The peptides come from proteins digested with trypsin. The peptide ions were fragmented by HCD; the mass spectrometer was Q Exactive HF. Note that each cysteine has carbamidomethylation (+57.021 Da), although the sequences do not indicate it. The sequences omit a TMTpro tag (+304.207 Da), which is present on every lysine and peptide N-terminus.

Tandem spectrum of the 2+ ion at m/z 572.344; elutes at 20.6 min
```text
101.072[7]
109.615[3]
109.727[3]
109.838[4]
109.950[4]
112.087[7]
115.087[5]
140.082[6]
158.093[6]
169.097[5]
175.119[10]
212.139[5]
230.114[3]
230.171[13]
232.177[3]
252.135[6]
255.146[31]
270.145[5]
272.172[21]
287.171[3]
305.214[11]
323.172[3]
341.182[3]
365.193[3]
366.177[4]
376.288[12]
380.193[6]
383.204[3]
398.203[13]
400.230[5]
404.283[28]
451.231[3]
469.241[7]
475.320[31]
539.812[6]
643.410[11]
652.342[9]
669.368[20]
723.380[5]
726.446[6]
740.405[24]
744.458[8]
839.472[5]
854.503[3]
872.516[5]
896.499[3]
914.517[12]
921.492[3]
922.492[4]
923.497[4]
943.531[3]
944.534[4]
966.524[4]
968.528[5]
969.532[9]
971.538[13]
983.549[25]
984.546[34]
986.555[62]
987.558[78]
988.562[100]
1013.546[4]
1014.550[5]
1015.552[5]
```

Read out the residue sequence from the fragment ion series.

The 2+ precursor ion, m/z 572.344, has neutral mass 1142.673 Da.

Here is the y series, read from the C-terminus and starting from water plus a proton (19.018):
y1 175.119: +156.101 = R
y2 272.172: +97.053 = P
y3 400.230: +128.058 = Q
y? 669.368: +269.138 = an unread stretch
y? 740.405: +71.037 = A
Interval from the last y ion to the full peptide (MH+): 403.28 = V with the terminal +304.21

Here is the b series, read from the N-terminus and starting from a proton (1.007):
b1 404.283: +403.276 = V with the terminal +304.21
b2 475.320: +71.037 = A
b4 643.410: +168.090 = a gap consistent with A + P
b5 744.458: +101.048 = T
b6 872.516: +128.058 = Q
The gap from the last b ion to the whole peptide (MH+, less water) is 253.15, which corresponds to a gap consistent with P + R

Sequence with mass gaps: VA<168.090>TQPR.

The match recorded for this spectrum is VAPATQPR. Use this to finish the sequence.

168.090 Da is PA, whose residues add up to 168.090.
Total: 1142.673 Da calculated, 1142.673 Da from the precursor.

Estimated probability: 99%
Assignments:
475.320 b2
255.146 y2-NH3
404.283 b1
740.405 y7
272.172 y2
669.368 y6
398.203 int(PATQ)
376.288 a1
643.410 b4
305.214 intact tag
175.119 y1
652.342 y6-NH3
744.458 b5
101.072 imm. Q
112.087 imm. R-NH3
252.135 int(PAT-H2O)
158.093 y1-NH3
726.446 b5-H2O
270.145 int(PAT)
723.380 y7-NH3
872.516 b6
400.230 y3
341.182 int(APAT)
854.503 b6-H2O
383.204 y3-NH3